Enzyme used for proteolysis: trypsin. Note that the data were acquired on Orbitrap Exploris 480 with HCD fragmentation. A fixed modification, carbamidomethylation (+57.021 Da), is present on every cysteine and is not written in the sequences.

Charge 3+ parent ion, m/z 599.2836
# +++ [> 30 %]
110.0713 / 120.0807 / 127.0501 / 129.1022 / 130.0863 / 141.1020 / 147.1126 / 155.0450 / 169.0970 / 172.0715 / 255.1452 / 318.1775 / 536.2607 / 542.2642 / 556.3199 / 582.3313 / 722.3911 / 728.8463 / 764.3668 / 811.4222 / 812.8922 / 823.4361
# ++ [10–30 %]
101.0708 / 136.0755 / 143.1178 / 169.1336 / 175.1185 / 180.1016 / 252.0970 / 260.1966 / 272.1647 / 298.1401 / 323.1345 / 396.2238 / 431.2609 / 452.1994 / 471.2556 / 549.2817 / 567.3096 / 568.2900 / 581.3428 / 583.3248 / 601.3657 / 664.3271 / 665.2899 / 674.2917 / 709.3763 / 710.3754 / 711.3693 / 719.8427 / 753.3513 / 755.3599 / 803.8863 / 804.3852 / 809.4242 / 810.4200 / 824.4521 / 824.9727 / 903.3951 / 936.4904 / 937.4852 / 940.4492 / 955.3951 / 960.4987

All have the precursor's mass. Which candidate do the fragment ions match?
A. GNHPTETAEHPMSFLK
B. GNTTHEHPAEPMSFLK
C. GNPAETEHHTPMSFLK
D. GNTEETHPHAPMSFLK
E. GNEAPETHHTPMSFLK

Choice C, GNPAETEHHTPMSFLK.

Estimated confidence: 99%
Peak identities:
- 110.0713: H immonium
- 120.0807: F immonium
- 129.1022: y1-H2O
- 130.0863: y1-NH3
- 141.1020: internal-PA-CO
- 147.1126: y1
- 155.0450: b2-NH3
- 169.0970: internal-PA
- 172.0715: b2
- 252.0970: b3-NH3
- 260.1966: y2
- 298.1401: internal-PAE
- 323.1345: b4-NH3
- 542.2642: y14+++
- 549.2817: y9++
- 664.3271: y11++
- 665.2899: internal-PAETEH
- 719.8427: y12-H2O++
- 722.3911: y6
- 728.8463: y12++
- 755.3599: y13-H2O++
- 764.3668: y13++
- 803.8863: y14-H2O++
- 804.3852: y14-NH3++
- 812.8922: y14++
- 823.4361: y7
- 955.3951: b9-H2O
- 960.4987: y8